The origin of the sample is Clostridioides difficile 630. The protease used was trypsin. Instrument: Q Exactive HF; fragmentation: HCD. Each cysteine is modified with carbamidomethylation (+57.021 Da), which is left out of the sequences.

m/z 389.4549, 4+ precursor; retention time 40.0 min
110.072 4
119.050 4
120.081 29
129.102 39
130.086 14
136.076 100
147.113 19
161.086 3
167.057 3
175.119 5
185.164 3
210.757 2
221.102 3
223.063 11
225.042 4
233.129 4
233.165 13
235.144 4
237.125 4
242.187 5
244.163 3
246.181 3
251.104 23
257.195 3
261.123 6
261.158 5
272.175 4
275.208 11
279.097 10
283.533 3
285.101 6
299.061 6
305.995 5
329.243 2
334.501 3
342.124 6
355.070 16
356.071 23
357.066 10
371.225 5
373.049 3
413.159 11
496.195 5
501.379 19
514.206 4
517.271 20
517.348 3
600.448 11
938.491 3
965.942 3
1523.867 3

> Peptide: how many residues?
Peptide length = 13 residues.

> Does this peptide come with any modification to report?
Yes, the peptide is modified: oxidation on M1.

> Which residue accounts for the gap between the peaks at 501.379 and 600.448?
A residue mass of 99.068, that of valine (V), matches the observed gap of 99.069.

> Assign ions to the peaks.
110.072 = H immonium; 129.102 = y1-H2O; 130.086 = y1-NH3; 136.076 = Y immonium; 147.113 = y1; 221.102 = b2-CH4SO; 242.187 = int(LK); 251.104 = int(YD-CO); 257.195 = y2-H2O; 275.208 = y2; 279.097 = int(YD); 285.101 = b2; 342.124 = b3; 413.159 = b4; 496.195 = b5-H2O; 501.379 = y4; 514.206 = b5; 600.448 = y5

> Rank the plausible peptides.
M[Oxidation]HGATYDYVLLKK
Match probability: 99%

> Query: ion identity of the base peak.
m/z: 136.076 | Ion: Y immonium | Description: the immonium ion of tyrosine

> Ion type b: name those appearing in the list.
b2, b3, b4 and b5.

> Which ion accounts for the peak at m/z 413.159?
You are looking at b4 at m/z 413.159, which corresponds to the first 4 residues (MHGA), charge 1+.